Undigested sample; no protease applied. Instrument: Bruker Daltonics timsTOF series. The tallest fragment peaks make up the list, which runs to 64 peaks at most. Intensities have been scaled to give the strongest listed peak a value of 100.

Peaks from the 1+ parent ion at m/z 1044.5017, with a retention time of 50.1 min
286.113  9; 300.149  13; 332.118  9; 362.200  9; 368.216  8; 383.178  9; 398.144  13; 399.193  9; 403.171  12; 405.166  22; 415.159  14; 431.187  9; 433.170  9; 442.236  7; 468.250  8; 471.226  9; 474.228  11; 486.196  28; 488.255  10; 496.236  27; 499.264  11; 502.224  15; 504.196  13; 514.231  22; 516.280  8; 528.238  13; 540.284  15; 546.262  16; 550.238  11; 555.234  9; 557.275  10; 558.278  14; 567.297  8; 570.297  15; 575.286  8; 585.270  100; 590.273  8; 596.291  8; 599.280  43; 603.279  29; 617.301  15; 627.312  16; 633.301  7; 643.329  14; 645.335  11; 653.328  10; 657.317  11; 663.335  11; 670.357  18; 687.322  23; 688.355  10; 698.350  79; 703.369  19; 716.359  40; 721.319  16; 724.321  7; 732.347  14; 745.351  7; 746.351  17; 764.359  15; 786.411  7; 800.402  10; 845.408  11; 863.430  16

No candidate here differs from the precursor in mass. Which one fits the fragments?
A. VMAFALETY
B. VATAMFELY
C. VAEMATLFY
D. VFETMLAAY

C.

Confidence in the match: very high
Peak identities:
b6-H2O 585.270
b7-H2O 698.350
b7 716.359
b6 603.279
b8 863.430
b5 502.224
b3 300.149
a5 474.228
b8-H2O 845.408
a7 688.355
b4 431.187
int. EMAT 433.170
int. TLF 362.200
a6 575.286
y5-H2O 596.291
y6 745.351
y3 442.236